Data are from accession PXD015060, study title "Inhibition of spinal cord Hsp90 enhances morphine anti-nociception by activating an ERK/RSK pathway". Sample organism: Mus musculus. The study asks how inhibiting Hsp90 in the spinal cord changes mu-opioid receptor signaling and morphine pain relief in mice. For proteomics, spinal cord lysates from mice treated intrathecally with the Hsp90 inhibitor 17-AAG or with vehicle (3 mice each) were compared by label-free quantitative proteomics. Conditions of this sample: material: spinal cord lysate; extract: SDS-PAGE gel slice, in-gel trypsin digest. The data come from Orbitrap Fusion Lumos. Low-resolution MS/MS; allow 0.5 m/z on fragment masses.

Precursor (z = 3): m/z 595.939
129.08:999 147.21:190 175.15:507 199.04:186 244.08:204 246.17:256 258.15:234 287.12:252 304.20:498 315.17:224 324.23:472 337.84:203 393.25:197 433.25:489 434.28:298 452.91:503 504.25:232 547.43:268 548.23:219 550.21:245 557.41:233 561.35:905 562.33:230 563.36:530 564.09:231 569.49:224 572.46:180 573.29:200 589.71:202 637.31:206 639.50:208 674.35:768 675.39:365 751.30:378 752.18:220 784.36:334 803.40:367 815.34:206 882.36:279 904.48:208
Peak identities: y_1 175.15 | y_2 304.20 | y_3 433.25 | y_4 561.35 | y_5 674.35 | y_5^2+ 337.84 | y_6 803.40 | y_7 904.48 | y_7^2+ 452.91 | y_14^2+ 815.34 | b_2 244.08 | b_8 882.36 | y_2-NH3 287.12 | b_3-NH3 324.23 | b_8-H3PO4 784.36 | a_1 129.08 | parent-H3PO4^3+ 563.36 | y_4 isotope 562.33 | y_5 isotope 675.39
Leading candidate: RSPTS[Phospho]TGDTELKEER - 0.30; RS[Phospho]PTSTGDTELKEER - 0.25; RSPT[Phospho]STGDTELKEER - 0.20; RSPTST[Phospho]GDTELKEER - 0.15
The doubt is over which residue is modified.
Organism: Mus musculus
Measured neutral mass: 1784.795 Da